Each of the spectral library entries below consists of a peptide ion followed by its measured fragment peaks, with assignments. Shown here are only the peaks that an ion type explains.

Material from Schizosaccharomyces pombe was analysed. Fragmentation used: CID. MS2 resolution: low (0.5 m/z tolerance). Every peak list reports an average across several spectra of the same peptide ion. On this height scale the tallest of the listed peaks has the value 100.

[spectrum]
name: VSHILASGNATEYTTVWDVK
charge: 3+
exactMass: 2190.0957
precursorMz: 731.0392
Peak m/z  rel. int.  Ion
246.30  14  y2
361.20  57  y3
517.60  15  b11-H2O++
526.70  16  b11++
547.40  81  y4
548.30  26  y4 iso1
550.30  15  b5
581.90  61  b12-H2O++
590.80  43  b12++
621.20  20  y10++ or b6
646.50  29  y5
672.60  30  b13++
747.50  50  y6
748.50  18  y6 iso1
814.10  99  b16-H2O++
823.00  53  b16++
848.30  100  y7
907.20  89  b17-H2O++
916.00  95  b17++
950.60  23  b10
964.50  22  b18-H2O++
973.70  52  b18++
1011.60  75  y8
1012.50  30  y8 iso1
1023.30  74  b19++
1140.40  25  y9
Posterior probability: 0.99

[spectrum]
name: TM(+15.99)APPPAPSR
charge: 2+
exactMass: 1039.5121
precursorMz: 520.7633
Peak m/z  rel. int.  Ion
244.10  9  y2-H2O
249.00  20  b2
302.00  5  b3-H2O
320.20  33  b3
359.10  11  y3
360.30  2  y3 iso1
361.20  24  y7++
417.20  3  b4
512.00  10  precursor-H2O++
527.40  2  y5
624.50  13  y6
625.50  3  y6 iso1
664.30  2  b7-H2O
682.40  8  b7
721.40  100  y7
722.40  27  y7 iso1
792.40  58  y8
793.50  14  y8 iso1
Posterior probability: 0.99

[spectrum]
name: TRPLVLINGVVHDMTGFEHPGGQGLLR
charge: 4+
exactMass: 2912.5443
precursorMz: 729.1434
Peak m/z  rel. int.  Ion
482.90  11  b9++
567.30  8  b5
618.00  11  y17+++ or b17+++
643.40  11  y6
650.80  9  b12++ or y18+++
680.60  21  b6
681.70  9  b6 iso1
685.10  14  y13++
700.60  26  y7
701.40  13  y7 iso1
750.60  10  y14++
773.60  9  b14++
793.70  21  b7
797.50  100  y8
798.50  42  y8 iso1
808.10  44  y15++
852.70  12  b16++
876.70  46  y16++
926.20  38  y17++ or b17++
934.60  8  y9
964.70  14  b9
975.70  9  y18++
990.70  53  b18++
1059.20  21  b19++
1063.70  22  y10 or b10
1162.70  16  b11
1163.70  13  b11 iso1
Posterior probability: 0.99

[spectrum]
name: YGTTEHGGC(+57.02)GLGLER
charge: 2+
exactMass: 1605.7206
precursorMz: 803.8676
Peak m/z  rel. int.  Ion
417.50  12  y3
474.30  19  y4
528.40  31  y10++
534.10  6  b5-H2O
587.50  6  y5
634.50  12  y12-H2O++
643.60  92  y12++
672.30  6  b6-NH3
684.90  29  y13-H2O++
689.40  25  b6
690.50  13  b6 iso1
785.30  46  b8-H2O
795.20  81  precursor-H2O++
861.30  38  y8
862.20  9  y8 iso1
918.50  100  y9
919.50  57  y9 iso1
1055.40  79  y10
1056.50  34  y10 iso1
1133.60  24  b11
1167.60  8  y11-NH3
1184.60  10  y11
1286.60  5  b13-NH3
1432.80  23  b14
Posterior probability: 0.99

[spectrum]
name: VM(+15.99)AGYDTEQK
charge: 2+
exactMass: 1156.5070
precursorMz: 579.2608
Peak m/z  rel. int.  Ion
247.10  11  b2
275.20  3  y2
318.20  6  b3
505.30  11  y4
506.40  2  y4 iso1
529.80  16  y9++
538.30  5  b5
539.20  2  b5 iso1
570.10  27  precursor-H2O++
620.30  11  y5
621.20  2  y5 iso1
653.20  6  b6
783.30  7  y6
784.40  3  y6 iso1
840.30  27  y7
841.40  9  y7 iso1
883.30  3  b8
884.40  1  b8 iso1
893.40  2  y8-H2O
894.50  1  y8-H2O iso1
911.30  100  y8
1011.40  3  b9
1012.40  3  b9 iso1
Posterior probability: 0.99